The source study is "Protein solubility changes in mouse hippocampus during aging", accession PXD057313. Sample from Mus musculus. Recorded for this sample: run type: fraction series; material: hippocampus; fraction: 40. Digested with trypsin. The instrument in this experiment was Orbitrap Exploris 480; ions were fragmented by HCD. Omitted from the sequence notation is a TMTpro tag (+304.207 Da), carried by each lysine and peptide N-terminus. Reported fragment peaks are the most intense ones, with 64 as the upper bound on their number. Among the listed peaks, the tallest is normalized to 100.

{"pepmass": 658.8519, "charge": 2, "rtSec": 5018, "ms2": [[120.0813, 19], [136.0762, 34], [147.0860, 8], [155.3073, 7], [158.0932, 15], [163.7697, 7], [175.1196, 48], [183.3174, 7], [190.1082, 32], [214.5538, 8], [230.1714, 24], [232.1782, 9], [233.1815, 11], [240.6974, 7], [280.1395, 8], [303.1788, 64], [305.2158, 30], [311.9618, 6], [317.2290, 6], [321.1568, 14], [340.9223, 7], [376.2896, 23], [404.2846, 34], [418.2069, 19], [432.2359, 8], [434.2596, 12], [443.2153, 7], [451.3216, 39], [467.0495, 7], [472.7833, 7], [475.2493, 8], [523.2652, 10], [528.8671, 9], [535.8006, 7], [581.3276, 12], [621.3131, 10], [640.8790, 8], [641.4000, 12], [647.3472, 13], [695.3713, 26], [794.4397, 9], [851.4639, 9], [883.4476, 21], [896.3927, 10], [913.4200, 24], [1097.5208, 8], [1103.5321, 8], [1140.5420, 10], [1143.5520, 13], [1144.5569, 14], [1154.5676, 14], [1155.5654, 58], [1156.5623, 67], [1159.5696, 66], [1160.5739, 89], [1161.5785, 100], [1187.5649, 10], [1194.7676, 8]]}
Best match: EFNVGQYR - almost certain
Theoretical neutral mass: 1315.6845 Da
Precursor mass error: +3.6 ppm
Explained intensity: 22%
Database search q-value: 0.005
Fragment ions:
- Imm-F, 120.0813
- Imm-Y, 136.0762
- y(1)-NH3, 158.0932
- y(1), 175.1196
- whole tag, 305.2158
- y(2)-NH3, 321.1568
- b(1), 434.2596
- y(4), 523.2652
- b(2), 581.3276
- b(3), 695.3713
- b(4), 794.4397
- b(5), 851.4639
- y(7), 883.4476